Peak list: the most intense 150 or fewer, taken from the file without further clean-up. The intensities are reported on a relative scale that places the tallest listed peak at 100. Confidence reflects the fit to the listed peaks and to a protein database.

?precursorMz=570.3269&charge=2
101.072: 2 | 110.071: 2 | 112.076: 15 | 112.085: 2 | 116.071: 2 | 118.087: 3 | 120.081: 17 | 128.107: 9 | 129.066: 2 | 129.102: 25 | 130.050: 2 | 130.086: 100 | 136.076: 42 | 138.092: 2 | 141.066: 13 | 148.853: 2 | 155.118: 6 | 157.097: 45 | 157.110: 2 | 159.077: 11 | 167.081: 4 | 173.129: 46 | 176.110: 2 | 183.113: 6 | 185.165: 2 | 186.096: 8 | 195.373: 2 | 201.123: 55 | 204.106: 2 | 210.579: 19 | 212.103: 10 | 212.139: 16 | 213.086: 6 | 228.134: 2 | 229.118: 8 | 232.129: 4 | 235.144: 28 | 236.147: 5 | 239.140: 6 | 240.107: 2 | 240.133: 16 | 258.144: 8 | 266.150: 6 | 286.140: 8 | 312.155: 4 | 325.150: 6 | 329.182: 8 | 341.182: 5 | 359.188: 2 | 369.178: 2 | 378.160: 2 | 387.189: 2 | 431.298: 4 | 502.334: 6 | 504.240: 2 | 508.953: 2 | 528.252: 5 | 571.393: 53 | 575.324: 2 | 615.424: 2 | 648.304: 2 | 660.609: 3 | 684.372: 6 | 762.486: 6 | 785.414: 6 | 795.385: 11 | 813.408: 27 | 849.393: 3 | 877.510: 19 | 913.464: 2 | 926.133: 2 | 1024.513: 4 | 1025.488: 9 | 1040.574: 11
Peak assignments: 431.298: y4, 502.334: y5, 615.424: y6, 762.486: y7, 877.510: y8, 1040.574: y9, 378.160: b3, 129.102: y1-H2O, 130.086: y1-NH3, 235.144: a2, 228.134: int(AGV), 120.081: imm. F, 136.076: imm. Y, 236.147: a2+i
Leading candidate: VYDFLAGVKK (confident)
Modifications: none
Elemental formula: C55H86N12O14
Explained intensity: 34%
Bonds covered: 6 of 9
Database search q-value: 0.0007
Protein match: Aerobic glycerol-3-phosphate dehydrogenase (glpD, P18158)
Residues: 127-136
Species: Bacillus subtilis
Measured neutral mass: 1138.639 Da

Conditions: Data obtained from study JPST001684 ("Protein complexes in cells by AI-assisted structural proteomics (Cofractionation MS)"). Organism: Bacillus subtilis subsp. subtilis str. 168. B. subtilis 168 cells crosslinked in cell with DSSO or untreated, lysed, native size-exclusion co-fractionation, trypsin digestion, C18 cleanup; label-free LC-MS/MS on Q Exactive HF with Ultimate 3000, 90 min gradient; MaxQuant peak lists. Conditions of this sample: strain: 168. Digestion: trypsin.